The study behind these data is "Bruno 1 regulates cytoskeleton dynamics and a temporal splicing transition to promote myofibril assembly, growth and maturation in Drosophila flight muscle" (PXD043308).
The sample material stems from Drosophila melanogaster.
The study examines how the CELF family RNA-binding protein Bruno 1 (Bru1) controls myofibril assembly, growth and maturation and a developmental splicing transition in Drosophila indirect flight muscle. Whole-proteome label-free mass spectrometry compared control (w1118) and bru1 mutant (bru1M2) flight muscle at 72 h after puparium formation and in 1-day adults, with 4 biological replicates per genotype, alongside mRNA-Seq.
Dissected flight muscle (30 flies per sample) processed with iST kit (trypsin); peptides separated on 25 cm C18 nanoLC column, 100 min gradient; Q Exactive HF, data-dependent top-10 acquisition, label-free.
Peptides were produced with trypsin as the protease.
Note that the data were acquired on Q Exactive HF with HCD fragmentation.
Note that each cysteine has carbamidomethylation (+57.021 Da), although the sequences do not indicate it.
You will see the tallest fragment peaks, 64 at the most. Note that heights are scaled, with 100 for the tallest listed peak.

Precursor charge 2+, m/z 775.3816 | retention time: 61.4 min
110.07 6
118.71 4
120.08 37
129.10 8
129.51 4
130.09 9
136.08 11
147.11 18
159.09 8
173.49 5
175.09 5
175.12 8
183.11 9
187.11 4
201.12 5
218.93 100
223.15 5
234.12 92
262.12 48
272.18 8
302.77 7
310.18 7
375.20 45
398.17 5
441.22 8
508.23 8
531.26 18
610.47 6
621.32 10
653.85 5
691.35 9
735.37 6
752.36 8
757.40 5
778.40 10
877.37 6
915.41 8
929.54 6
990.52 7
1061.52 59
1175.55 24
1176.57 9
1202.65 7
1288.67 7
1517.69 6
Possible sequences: {"NFLNPWSHIMYK": "very high"}
Calculated monoisotopic mass: 1548.7548 Da | Intensity explained: 63% | Bonds covered: 8 of 11 | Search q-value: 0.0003 | Order not fixed by the main ion series: N1-F2, P5-W6, H8-I9
Peak identities:
immonium H: 110.07
immonium F: 120.08
y1-H2O: 129.10
y1-NH3: 130.09
immonium Y: 136.08
y1: 147.11
immonium W: 159.09
a2: 234.12
b2: 262.12
y2: 310.18
b3: 375.20
y3: 441.22
internal PWSH: 508.23
y8²⁺: 531.26
internal PWSHI: 621.32
y5: 691.35
y6: 778.40
y8: 1061.52
y9: 1175.55